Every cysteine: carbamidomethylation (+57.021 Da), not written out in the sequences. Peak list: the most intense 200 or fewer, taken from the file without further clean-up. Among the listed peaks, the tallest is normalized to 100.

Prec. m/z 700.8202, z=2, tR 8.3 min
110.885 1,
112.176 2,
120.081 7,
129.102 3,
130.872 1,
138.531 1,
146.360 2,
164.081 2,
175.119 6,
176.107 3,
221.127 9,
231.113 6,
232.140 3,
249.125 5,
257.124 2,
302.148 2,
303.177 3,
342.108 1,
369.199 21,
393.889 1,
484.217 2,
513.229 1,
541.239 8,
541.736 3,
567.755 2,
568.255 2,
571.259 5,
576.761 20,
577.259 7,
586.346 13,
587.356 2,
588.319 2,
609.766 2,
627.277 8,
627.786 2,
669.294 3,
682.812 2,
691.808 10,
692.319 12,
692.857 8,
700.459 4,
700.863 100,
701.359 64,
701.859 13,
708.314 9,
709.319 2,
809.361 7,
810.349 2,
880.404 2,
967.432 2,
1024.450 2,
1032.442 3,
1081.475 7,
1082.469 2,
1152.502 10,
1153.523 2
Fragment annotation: no assignments
Peptide matches: unknown
Observed mass: 1399.626 Da

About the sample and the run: Proteins were digested with trypsin.